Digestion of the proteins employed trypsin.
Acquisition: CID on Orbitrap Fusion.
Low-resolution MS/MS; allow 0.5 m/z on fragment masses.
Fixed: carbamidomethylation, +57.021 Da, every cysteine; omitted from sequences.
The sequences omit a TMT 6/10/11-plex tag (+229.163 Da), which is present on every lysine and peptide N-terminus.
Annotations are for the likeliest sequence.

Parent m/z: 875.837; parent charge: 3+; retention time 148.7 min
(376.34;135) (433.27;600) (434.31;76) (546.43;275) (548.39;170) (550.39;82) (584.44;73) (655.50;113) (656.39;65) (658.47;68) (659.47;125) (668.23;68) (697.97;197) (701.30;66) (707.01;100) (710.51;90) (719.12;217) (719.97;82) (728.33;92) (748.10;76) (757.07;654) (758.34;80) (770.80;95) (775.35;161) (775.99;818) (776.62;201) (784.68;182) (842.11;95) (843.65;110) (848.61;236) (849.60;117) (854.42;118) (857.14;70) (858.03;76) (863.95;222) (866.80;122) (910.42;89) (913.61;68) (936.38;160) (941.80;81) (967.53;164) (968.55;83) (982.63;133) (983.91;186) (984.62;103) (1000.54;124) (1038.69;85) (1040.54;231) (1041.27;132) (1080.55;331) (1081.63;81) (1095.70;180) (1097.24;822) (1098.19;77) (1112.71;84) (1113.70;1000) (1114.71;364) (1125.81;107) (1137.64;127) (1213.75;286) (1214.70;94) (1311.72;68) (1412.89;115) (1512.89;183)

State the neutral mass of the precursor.
It comes to 2624.489 Da, via (m/z − 1.00728) × 3.

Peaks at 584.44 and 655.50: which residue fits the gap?
Measured gap 71.06 versus residue mass 71.04: a match to alanine (A).

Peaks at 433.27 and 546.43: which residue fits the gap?
The gap equals 113.16 and corresponds to leucine or isoleucine (L/I), which has a residue mass of 113.08.

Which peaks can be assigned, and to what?
376.34: y1
433.27: y2
434.31: y2 M+1
546.43: y3
584.44: b3
655.50: b4
659.47: y4
697.97: b11-18^2+
707.01: b11^2+
748.10: y11-18^2+
757.07: y11^2+
857.14: y13^2+
910.42: b14^2+
913.61: b6
982.63: b7-18
983.91: b15^2+
1000.54: b7
1040.54: b16^2+
1095.70: b8-18
1097.24: b17^2+
1113.70: b8
1114.71: b8 M+1
1125.81: b18^2+ or y18-18^2+
1213.75: y8
1214.70: y8 M+1
1311.72: b10
1412.89: b11
1512.89: y11

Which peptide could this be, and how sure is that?
QLLAEESLPTTPFYFILGK, confident

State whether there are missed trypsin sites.
Count: 0.

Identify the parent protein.
WD repeat-containing protein 75 (WDR75, Q8IWA0), residues 683 to 701.

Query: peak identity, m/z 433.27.
The peak at m/z 433.27 belongs to y2, i.e. the last 2 residues (GK), charge 1+.